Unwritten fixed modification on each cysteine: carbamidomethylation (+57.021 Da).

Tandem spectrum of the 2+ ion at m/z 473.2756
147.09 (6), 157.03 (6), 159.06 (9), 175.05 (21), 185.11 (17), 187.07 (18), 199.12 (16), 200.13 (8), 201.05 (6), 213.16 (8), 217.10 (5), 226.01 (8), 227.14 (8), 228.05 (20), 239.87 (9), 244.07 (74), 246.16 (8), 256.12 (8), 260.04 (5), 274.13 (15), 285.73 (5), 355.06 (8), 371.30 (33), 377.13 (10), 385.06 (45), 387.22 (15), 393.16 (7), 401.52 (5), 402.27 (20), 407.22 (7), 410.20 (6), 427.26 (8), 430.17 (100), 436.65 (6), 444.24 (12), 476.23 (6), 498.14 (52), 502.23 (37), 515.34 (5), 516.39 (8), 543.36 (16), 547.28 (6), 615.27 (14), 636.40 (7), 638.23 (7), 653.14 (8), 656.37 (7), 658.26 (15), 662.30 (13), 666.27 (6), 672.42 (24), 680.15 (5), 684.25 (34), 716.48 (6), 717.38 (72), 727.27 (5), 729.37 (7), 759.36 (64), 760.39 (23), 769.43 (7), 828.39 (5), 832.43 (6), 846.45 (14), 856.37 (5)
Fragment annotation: y(1) +R = 175.05, y(3) +LV = 387.22, y(4) +D = 502.23, y(5) +L = 615.27, y(6) +G = 672.42, y(7) +S = 759.36, y(8) +S = 846.45, b(2) +VS = 187.07, b(5) +SGL = 444.24, y(1)-H2O = 157.03, y(7)-H2O 2+ = 371.30, y(8)-H2O = 828.39, a(2) = 159.06, a(3) = 246.16, b(3) or y(2) = 274.13, y(7) isotope = 760.39
Candidates, best first: {"VSSGLDLVR": "99%"}
PTMs: none
Elemental formula: C40H72N12O14
Calculated monoisotopic mass: 944.5291 Da
Mass error: +8.0 ppm
Explained intensity: 31%
Bonds covered: 7 of 8
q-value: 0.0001
Order taken from the database: L7-V8

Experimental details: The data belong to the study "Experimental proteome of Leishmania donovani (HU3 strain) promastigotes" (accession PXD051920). Derived from Leishmania donovani. Recorded for this sample: strain: HU3; material: promastigote cells; time: mid-logarithmic growth phase; medium: RPMI with 10% fetal bovine serum and hemin. The digest was prepared with trypsin. Mass spectrometer used: LTQ Orbitrap Velos. Fragment masses are of low resolution, good to about 0.5 m/z.